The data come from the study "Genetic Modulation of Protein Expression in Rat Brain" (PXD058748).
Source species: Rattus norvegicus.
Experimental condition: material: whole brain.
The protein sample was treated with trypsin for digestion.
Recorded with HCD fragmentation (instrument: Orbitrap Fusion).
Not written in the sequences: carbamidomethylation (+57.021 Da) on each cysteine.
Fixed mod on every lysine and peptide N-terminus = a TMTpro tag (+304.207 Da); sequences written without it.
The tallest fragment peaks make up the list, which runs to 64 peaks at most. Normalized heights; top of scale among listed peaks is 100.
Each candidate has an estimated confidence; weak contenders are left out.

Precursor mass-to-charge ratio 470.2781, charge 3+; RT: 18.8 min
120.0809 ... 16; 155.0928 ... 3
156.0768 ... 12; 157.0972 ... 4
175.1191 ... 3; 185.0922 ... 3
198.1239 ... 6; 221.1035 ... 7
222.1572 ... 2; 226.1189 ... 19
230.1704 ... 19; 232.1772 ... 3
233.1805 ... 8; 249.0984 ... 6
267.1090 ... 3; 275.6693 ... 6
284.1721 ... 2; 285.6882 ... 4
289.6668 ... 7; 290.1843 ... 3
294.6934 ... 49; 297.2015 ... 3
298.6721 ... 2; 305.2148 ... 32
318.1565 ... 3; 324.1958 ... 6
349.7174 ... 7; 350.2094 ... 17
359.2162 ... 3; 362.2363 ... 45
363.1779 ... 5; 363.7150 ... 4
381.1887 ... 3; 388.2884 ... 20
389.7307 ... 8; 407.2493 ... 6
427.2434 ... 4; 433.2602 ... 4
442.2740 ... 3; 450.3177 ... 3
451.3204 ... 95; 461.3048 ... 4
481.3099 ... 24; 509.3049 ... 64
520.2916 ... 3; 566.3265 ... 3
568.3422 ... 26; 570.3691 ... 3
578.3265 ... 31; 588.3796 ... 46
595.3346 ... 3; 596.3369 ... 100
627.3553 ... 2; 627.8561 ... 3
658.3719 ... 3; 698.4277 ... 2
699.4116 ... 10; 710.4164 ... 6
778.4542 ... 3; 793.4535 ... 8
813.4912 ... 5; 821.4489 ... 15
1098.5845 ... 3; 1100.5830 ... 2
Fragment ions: 451.3204 [y1], 588.3796 [y2], 294.6934 [y2^2], 813.4912 [y4], 407.2493 [y4^2], 362.2363 [b1], 509.3049 [b2], 596.3369 [b3], 821.4489 [b5], 570.3691 [y2-H2O], 698.4277 [y3-H2O], 699.4116 [y3-NH3], 350.2094 [y3-NH3^2], 578.3265 [b3-H2O], 481.3099 [a2], 568.3422 [a3], 793.4535 [a5], 157.0972 [int SP-CO], 185.0922 [int SP], 198.1239 [int PQ-CO], 226.1189 [int PQ], 363.1779 [int PQH], 120.0809 [Imm-F], 305.2148 [cleaved tag]
Shortlist:
#1 GFSPQHK: 98%
PTMs: only the fixed ones
Formula: C52[13C]14H103N13[15N]4O16
Monoisotopic mass: 1407.8120 Da
Intensity explained: 76%
Taxon: Rattus norvegicus
Neutral mass: 1407.812 Da
Order taken from the database: P4-Q5